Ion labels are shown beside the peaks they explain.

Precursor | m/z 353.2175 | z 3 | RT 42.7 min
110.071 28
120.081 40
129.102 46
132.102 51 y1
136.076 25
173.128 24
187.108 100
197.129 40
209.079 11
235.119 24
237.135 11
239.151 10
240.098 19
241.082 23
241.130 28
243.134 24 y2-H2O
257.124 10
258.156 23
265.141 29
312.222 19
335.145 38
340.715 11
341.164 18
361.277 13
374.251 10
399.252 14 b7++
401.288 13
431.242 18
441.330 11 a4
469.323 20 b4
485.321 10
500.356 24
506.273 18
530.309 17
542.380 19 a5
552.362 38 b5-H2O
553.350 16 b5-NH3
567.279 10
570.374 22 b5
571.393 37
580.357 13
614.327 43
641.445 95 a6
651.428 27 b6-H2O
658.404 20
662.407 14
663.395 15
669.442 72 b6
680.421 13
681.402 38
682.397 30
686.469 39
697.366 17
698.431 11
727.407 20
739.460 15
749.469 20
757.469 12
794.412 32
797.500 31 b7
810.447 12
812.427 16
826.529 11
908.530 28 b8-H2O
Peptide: KRAITVQEI
Estimated probability: 98%
Modifications: none
Elemental formula: C46H84N14O14
Theoretical neutral mass: 1056.6291 Da
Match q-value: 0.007
From protein: Pseudouridylate synthase 7 homolog (PUS7, Q96PZ0)
Location: 295-303
Taxon: Homo sapiens
Neutral mass: 1056.631 Da
Looks chimeric with: TRVKAVRIL, 3+, precursor 352.57. Ions: b2 258.156, y3 401.288, b4 485.321, y4 500.356, y5 571.393

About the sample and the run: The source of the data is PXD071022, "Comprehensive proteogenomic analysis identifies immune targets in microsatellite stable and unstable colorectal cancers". The sample originates from Homo sapiens. Conditions of this sample: material: primary tumor tissue (colon); clinical group: colorectal adenocarcinoma; extract: HLA class I peptides (W6/32 immunoprecipitation). Note that the peptides were measured with no protease digestion. MS used: Orbitrap Ascend.